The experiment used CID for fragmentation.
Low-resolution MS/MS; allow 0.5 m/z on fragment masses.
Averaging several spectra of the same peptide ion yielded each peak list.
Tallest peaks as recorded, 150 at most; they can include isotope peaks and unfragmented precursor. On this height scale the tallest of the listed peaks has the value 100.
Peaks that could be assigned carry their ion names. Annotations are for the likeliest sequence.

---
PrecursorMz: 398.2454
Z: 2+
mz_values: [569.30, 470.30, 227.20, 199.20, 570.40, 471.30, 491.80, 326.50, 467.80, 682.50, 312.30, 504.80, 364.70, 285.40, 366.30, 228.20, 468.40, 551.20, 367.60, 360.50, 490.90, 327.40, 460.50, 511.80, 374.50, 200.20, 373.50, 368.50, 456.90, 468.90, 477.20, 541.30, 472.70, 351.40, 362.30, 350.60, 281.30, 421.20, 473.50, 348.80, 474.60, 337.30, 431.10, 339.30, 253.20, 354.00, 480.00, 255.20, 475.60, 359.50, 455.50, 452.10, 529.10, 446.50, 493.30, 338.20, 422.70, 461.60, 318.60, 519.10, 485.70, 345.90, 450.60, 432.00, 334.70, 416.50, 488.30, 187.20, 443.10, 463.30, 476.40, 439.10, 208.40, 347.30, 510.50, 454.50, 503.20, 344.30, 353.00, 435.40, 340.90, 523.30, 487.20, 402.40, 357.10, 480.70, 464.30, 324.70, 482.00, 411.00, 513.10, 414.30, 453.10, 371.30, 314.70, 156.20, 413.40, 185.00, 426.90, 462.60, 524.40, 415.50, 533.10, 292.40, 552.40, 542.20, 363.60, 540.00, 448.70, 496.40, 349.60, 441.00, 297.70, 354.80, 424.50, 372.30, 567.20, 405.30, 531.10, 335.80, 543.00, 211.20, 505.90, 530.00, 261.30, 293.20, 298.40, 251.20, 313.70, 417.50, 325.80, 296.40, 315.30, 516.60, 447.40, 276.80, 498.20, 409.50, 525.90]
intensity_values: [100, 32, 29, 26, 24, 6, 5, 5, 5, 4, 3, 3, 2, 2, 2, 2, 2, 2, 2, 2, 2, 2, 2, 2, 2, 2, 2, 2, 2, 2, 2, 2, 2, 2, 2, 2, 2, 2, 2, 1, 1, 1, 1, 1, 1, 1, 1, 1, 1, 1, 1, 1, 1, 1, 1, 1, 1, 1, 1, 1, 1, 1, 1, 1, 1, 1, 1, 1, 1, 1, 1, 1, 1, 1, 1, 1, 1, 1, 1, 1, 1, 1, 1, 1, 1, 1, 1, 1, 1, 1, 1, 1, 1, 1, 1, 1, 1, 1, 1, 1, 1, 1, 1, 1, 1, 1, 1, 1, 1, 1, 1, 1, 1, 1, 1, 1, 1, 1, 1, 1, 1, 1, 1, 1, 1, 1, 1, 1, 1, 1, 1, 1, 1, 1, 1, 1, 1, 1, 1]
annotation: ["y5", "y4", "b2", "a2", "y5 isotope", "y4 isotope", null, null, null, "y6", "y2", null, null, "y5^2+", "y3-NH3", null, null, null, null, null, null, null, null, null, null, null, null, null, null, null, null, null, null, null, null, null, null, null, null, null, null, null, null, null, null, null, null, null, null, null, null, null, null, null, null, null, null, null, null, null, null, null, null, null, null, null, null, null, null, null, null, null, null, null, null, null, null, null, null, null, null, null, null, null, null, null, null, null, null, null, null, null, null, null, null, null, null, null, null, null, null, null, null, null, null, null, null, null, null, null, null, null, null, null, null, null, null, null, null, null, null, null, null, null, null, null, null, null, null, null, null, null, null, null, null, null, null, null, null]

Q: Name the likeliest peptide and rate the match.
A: ILVSAHR
Probability correct: 0.85
Runners-up: none

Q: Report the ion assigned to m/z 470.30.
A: You are looking at y4 at m/z 470.30, which corresponds to the last 4 residues (SAHR), charge 1+.

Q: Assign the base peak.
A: m/z 569.30 is due to y5, that is, the last 5 residues (VSAHR), charge 1+.